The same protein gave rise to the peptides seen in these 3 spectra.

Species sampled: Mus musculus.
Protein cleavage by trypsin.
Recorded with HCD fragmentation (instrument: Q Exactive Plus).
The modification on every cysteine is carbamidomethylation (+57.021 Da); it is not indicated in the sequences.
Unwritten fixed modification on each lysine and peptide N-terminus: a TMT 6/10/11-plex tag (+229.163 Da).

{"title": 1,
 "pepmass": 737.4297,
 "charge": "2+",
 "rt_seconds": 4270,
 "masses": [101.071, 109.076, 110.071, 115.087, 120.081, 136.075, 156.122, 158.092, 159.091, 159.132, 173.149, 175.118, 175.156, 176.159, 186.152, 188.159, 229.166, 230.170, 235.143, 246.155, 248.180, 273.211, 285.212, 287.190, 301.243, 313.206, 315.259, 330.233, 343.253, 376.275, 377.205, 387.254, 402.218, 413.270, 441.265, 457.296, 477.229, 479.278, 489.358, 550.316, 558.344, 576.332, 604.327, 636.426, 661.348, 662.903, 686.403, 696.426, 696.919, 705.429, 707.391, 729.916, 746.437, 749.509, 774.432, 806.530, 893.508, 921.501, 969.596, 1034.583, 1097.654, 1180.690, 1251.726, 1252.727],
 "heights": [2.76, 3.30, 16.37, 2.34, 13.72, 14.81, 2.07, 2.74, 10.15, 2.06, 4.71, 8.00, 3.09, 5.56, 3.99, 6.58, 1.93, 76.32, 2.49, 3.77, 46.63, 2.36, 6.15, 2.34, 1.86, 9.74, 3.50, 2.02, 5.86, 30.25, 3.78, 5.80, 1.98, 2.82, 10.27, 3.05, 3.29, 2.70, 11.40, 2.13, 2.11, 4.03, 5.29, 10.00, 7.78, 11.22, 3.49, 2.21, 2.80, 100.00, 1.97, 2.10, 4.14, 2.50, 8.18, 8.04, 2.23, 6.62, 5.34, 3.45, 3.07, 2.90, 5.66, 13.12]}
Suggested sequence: M(+15.99)QYGLFLK
Est. probability: 0.99
Not ruled out: none in contention
Assignments:
376.28: y1
489.36: y2
636.43: y3
749.51: y4
806.53: y5
969.60: y6
1097.65: y7
377.21: b1
441.27: b2-CH4SO
604.33: b3-CH4SO
661.35: b4-CH4SO
774.43: b5-CH4SO
921.50: b6-CH4SO
1034.58: b7-CH4SO
705.43: precursor-CH4SO(2+)
101.07: Q immonium
120.08: F immonium
136.08: Y immonium
230.17: tag ion

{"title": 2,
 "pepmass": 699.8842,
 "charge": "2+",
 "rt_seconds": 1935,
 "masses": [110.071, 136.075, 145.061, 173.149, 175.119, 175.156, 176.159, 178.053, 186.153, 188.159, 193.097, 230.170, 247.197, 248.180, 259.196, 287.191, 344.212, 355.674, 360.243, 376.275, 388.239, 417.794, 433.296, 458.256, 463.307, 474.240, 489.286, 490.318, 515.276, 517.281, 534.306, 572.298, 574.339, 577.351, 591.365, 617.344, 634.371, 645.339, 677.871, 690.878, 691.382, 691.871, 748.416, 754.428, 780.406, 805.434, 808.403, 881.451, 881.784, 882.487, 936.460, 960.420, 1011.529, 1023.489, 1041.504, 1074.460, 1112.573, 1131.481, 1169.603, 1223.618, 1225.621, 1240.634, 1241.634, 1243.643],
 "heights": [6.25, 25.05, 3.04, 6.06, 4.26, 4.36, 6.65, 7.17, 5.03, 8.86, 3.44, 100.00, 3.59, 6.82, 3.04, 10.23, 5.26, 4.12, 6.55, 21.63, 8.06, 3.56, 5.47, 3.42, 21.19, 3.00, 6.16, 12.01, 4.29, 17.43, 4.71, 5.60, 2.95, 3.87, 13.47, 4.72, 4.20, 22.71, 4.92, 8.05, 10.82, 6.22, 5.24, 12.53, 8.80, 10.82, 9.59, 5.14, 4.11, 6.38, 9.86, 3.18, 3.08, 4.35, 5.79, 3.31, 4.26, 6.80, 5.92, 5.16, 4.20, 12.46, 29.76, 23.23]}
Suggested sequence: GTEQYQSK
Est. probability: 0.99
Not ruled out: none in contention
Assignments:
376.28: y1
463.31: y2
591.37: y3
754.43: y4
882.49: y5
1011.53: y6
1112.57: y7
287.19: b1
388.24: b2
517.28: b3
645.34: b4
808.40: b5
936.46: b6
1023.49: b7
574.34: y3-NH3
259.20: a1
360.24: a2
489.29: a3
617.34: a4
780.41: a5
690.88: precursor-H2O(2+)
136.08: Y immonium
230.17: tag ion
691.38: precursor-H2O(2+) isotope

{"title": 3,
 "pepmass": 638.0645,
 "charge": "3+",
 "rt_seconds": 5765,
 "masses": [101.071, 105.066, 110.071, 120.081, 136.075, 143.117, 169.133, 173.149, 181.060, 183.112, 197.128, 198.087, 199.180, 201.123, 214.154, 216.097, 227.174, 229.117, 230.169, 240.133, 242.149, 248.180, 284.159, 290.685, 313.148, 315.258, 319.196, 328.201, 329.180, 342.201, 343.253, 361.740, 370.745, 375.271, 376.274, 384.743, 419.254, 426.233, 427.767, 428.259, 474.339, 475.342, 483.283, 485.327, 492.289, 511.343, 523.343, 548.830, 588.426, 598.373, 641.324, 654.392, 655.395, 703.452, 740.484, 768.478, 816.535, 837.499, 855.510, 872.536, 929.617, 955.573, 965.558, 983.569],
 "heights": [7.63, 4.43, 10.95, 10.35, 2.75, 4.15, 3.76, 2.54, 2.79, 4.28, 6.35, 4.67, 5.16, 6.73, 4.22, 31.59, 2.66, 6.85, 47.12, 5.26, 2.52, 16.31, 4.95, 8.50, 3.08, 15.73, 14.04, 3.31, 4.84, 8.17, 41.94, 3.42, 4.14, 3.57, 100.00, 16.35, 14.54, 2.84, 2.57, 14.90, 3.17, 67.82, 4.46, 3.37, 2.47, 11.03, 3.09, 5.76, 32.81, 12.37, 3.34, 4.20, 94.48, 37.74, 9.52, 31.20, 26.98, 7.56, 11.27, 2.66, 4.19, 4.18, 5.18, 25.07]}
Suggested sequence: IPASGISQILDLVK
Est. probability: 0.99
Not ruled out: none in contention
Assignments:
376.27: y1
475.34: y2
588.43: y3
703.45: y4
816.54: y5
929.62: y6
343.25: b1
511.34: b3
598.37: b4
655.40: b5
768.48: b6
855.51: b7
983.57: b8
837.50: b7-H2O
965.56: b8-H2O
315.26: a1
740.48: a6
955.57: a8
183.11: internal IS-H2O
198.09: internal SQ-H2O
199.18: internal IL-CO
201.12: internal IS
214.15: internal QI-CO
216.10: internal SQ
227.17: internal IL
229.12: internal LD
242.15: internal QI
313.15: internal PASG
329.18: internal ISQ
342.20: internal ILD
426.23: internal PASGI
101.07: Q immonium
230.17: tag ion

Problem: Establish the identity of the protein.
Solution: DNA primase large subunit (Prim2, P33610).

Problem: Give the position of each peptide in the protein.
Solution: GTEQYQSK (66-73), MQYGLFLK (307-314), IPASGISQILDLVK (403-416).

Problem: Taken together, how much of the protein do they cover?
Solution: 30/505 residues (6%).